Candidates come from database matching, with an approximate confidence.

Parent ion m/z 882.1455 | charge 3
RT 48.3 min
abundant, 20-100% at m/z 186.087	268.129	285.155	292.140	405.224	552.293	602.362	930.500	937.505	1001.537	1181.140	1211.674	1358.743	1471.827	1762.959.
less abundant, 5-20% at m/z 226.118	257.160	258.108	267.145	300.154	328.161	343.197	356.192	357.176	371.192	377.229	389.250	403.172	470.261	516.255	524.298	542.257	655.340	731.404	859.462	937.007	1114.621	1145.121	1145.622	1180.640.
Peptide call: NAVAADLVQPGHIFPLAAQEGGVLTR, probability 99%
Mods: none
Elemental formula: C118H190N34O35
Calculated monoisotopic mass: 2643.4133 Da
Matched intensity: 92%
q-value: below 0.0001
Protein match: 3,4-dihydroxy-2-butanone 4-phosphate synthase (ribBA, B6EI98)
Protein positions: 115-140
Taxon: Aliivibrio salmonicida
Fragment annotation:
mz,ion
285.155,b(3)
1211.674,y(12)
1358.743,y(13)
186.087,b(2)
1762.959,y(17)
602.362,y(6)
937.505,y(18)-NH3²⁺
1181.140,y(23)²⁺+i
292.140,int(PGH)
930.500,y(9)
552.293,int(PGHIF)
1001.537,y(10)
405.224,int(PGHI)
1471.827,y(14)
268.129,b(3)-NH3
226.118,int(QP)
258.108,int(QE)
356.192,b(4)
1180.640,y(23)²⁺
731.404,y(7)
371.192,int(AADL)
859.462,y(8)
1145.622,y(22)²⁺+i
937.007,y(18)-H2O²⁺
267.145,b(3)-H2O
257.160,a(3)
300.154,int(ADL)
357.176,int(VAAD)
1145.121,y(22)²⁺
389.250,y(3)
655.340,b(7)
542.257,b(6)
1114.621,y(11)

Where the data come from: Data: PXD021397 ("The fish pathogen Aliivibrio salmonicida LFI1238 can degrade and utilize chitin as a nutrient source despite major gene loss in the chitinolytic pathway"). The biological source of the sample is Aliivibrio salmonicida LFI1238. Experimental condition: strain: LFI1238; medium: minimal medium with 1% beta-chitin as sole carbon source; time: mid-exponential phase. Digest: trypsin. Instrument: Q Exactive (fragmentation by HCD).